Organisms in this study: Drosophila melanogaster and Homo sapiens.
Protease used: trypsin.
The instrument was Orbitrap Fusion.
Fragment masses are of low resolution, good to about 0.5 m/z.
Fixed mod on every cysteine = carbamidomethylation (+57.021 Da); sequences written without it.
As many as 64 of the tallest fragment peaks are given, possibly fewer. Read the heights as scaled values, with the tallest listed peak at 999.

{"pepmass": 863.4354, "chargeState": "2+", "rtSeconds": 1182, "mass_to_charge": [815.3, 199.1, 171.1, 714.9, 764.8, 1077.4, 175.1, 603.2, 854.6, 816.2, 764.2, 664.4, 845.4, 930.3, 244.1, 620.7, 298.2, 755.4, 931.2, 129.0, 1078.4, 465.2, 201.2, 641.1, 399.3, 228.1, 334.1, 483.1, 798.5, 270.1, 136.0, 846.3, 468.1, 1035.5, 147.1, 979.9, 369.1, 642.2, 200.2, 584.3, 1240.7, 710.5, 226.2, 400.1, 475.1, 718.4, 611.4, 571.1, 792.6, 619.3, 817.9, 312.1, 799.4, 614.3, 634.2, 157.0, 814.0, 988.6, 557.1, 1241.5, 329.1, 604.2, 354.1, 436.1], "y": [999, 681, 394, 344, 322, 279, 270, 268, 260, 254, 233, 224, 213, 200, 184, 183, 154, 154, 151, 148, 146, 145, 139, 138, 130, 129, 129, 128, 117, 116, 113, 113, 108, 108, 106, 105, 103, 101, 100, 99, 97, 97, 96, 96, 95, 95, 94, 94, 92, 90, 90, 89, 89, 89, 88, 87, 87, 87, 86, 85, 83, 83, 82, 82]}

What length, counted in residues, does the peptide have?
It has 14 residues.

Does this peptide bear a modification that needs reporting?
Negative.

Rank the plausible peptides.
VVVTSYFDPDKYHR
Est. probability: 99%

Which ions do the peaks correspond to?
imm Y = 136.0 | y1-H2O = 157.0 | a2 = 171.1 | y1 = 175.1 | b2 = 199.1 | a3 = 270.1 | b3 = 298.2 | y2 = 312.1 | b4 = 399.3 | b5-H2O = 468.1 | y3 = 475.1 | y4 = 603.2 | y4 13C = 604.2 | y9++ = 620.7 | y10++ = 664.4 | y11++ = 714.9 | y5 = 718.4 | y12++ = 764.8 | y13++ = 814.0 | y6 = 815.3 | y6 13C = 816.2 | p-H2O++ = 854.6 | y7 = 930.3 | y7 13C = 931.2 | y8 = 1077.4 | y8 13C = 1078.4 | y9 = 1240.7

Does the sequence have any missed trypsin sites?
1 missed: after K11.

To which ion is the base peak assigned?
The peak at m/z 815.3 is the ion y6, which here means the last 6 residues (PDKYHR), charge 1+.